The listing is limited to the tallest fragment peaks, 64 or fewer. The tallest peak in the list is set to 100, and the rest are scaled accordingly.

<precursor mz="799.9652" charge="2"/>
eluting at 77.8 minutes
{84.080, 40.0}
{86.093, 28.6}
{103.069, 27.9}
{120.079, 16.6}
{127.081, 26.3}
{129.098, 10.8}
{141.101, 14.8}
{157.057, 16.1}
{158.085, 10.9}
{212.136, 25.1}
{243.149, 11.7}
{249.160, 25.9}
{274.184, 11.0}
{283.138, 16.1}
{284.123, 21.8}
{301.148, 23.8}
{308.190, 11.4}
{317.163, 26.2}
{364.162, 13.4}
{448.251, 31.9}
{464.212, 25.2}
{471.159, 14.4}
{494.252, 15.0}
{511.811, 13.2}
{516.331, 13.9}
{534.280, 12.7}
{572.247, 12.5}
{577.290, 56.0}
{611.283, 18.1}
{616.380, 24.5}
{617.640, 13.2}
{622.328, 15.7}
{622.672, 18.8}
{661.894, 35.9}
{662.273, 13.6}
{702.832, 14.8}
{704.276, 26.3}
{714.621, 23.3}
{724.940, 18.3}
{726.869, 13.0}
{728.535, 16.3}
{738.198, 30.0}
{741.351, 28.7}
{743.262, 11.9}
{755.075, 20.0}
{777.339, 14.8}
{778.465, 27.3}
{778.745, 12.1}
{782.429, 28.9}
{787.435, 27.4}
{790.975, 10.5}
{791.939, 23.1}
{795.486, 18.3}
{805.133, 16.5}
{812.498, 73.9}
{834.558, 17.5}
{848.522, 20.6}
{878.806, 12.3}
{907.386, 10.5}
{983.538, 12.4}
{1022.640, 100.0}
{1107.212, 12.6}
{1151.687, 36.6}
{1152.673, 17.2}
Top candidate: LYK[+43.0058]EPIPVTQLVR
Confidence in the match: high
PTMs: carbamylation on K3
Molecular formula: C74H123N19O20
Theoretical neutral mass: 1597.9192 Da
Precursor mass error: -2.1 ppm
Matched intensity: 35%
Backbone bonds with an ion: 6 of 12
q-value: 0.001
Measured neutral mass: 1597.916 Da
Order not shown by the fragments: L1-Y2, P5-I6, P7-V8, T9-L11, V12-R13
Labelled peaks: {"y(9)": 1022.64, "y(7)": 812.50, "b(4)": 577.29, "y(10)": 1151.69, "y(11)^2": 661.89, "b(3)": 448.25, "b(6)": 787.44, "a(2)": 249.16, "internal YK[+43.0058]E": 464.21, "y(5)": 616.38, "y(7)-NH3": 795.49, "b(8)": 983.54, "y(2)": 274.18, "precursor-H2O^2": 790.98}

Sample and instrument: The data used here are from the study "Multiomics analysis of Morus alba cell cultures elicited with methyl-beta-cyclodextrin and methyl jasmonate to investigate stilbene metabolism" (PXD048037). Sampled organism(s): Morus alba. The protease here was trypsin. Instrument = 6550 iFunnel Q-TOF LC/MS; fragmentation = CID.